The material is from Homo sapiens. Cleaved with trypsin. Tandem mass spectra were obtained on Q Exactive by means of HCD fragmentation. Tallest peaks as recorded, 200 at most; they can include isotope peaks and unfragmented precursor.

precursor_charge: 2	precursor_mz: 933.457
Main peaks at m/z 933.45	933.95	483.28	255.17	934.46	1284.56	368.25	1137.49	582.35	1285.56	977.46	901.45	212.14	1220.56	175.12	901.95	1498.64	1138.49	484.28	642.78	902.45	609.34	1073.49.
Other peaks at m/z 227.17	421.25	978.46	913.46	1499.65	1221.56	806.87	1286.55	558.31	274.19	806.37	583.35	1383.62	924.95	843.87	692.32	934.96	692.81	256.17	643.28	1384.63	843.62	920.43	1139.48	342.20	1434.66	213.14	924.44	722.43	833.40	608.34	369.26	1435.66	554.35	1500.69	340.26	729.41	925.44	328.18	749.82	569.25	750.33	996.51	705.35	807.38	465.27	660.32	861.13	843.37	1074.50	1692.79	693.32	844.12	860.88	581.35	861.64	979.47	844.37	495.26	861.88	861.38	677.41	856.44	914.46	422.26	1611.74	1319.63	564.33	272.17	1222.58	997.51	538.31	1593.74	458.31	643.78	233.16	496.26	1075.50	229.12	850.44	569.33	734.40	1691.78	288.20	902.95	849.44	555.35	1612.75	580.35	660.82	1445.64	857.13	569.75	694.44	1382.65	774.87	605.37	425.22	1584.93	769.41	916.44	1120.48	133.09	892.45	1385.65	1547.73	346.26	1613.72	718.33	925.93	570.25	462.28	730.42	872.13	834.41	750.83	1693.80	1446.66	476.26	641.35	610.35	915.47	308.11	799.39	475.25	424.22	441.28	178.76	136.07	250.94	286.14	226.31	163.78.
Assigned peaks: y1 at 175.12, y2 at 274.19, y3 at 421.25, y4 at 558.31, y5 at 705.35, y6 at 833.40, y7 at 920.43, y8 at 977.46, y9 at 1137.49, y9^2 at 569.25, y10 at 1284.56, y10^2 at 642.78, y11 at 1383.62, y11^2 at 692.32, y12 at 1498.64, y12^2 at 749.82, y13 at 1611.74, y13^2 at 806.37, b2 at 255.17, b3 at 368.25, b4 at 483.28, b5 at 582.35, b6 at 729.41, b12 at 1445.64, b14 at 1691.78, y5-64 at 641.35, y6-64 at 769.41, y7-64 at 856.44, y8-64 at 913.46, y9-64 at 1073.49, y10-64 at 1220.56, y11-64 at 1319.63, y13-64 at 1547.73, y13-18 at 1593.74, b4-18 at 465.27, b5-18 at 564.33, a2 at 227.17, a3 at 340.26, a5 at 554.35, p-64^2 at 901.45, p-18^2 at 924.44, p-17^2 at 924.95, p^2 at 933.45, internal LD at 229.12, internal FC(+57.02) at 308.11, internal LDV at 328.18, internal ILD at 342.20, internal LDVF at 475.25, b2+i at 256.17, b3+i at 369.26, y3+i at 422.26, b4+i at 484.28, a5+i at 555.35, y9^2+i at 569.75, y9^2+2i at 570.25, b5+i at 583.35, y10^2+i at 643.28, y10^2+2i at 643.78, y11^2+i at 692.81, y11^2+2i at 693.32, b6+i at 730.42, y12^2+i at 750.33, y12^2+2i at 750.83, y13^2+i at 806.87, y13^2+2i at 807.38, y6+i at 834.41, p-64^2+i at 901.95, p-64^2+2i at 902.45, p-64^2+3i at 902.95, y8-64+i at 914.46, y8-64+2i at 915.47, p^2+i at 933.95, p^2+2i at 934.46, p^2+3i at 934.96, y8+i at 978.46, y8+2i at 979.47, y9-64+i at 1074.50, y9-64+2i at 1075.50, y9+i at 1138.49, y10-64+i at 1221.56, y10+i at 1285.56, y10+2i at 1286.55, y11+i at 1384.63, y11+2i at 1385.65, y12+i at 1499.65, y13+i at 1612.75, b14+i at 1692.79, b14+2i at 1693.80
Assignment: (+27.99)-LILDVFC(+57.02)GSQM(+15.99)HFVR, very likely
PTMs: formylation on the N-terminus, carbamidomethylation on C7 and oxidation on M11
Formula: C83H128N22O23S2
Matched intensity: 82%
Backbone bonds with an ion: 13 of 14
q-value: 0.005
Protein match: Glucose-6-phosphate 1-dehydrogenase (G6PD, P11413)
Residues: 440-454
Species: Homo sapiens
Measured neutral mass: 1864.899 Da
Residues the ladder does not order: L1-I2